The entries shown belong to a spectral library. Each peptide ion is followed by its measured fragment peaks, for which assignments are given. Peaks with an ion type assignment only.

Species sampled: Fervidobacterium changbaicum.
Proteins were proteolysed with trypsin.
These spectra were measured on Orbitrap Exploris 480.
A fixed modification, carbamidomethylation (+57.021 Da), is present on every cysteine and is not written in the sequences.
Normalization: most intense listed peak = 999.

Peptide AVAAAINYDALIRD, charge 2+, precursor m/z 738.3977
136.076	88 imm(Y)
143.082	140 internal-AA
143.118	535 a2
171.113	652 b2
214.119	306 internal-AAA
242.150	669 b3
290.143	145 y2
313.187	422 b4
356.229	124 a5
384.224	246 b5
403.230	105 y3
516.312	80 y4
587.351	418 y5
702.383	210 y6
865.440	339 y7
962.461	91 y8-NH3
979.484	999 y8
1092.566	724 y9
1163.603	613 y10
1234.651	285 y11
1305.681	337 y12
Assignment confidence: 0.99

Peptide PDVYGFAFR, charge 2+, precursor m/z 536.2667
120.081	221 imm(F)
175.118	194 y1
185.093	267 a2
213.087	999 b2
312.158	195 b3
597.317	509 y5
760.377	491 y6
859.450	403 y7
974.478	567 y8
Assignment confidence: 0.99

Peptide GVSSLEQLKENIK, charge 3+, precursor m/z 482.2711
129.102	999 a2
130.086	93 y1-NH3
147.077	58 internal-SS-CO
147.113	141 y1
157.097	147 b2
173.128	56 internal-SL-CO
175.071	36 internal-SS
201.123	32 internal-SL
243.135	32 y4-H2O++
260.197	45 y2
492.278	49 y8-H2O++
492.772	35 y8-NH3++
501.283	36 y8++
503.283	44 y4
557.822	86 y9++
601.337	41 y10++
631.378	75 y5
644.862	103 y11++
744.460	61 y6
855.488	52 y7-NH3
872.520	72 y7
984.532	38 y8-NH3
1001.558	91 y8
Assignment confidence: 0.99

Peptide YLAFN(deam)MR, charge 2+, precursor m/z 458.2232
120.080	305 imm(F)
136.075	999 imm(Y)
175.119	163 y1
249.159	492 a2
277.154	92 b2
289.130	39 y2-NH3
306.159	445 y2
334.139	38 internal-AFN(deam)
568.251	77 y4
639.293	458 y5
752.375	124 y6
Assignment confidence: 0.95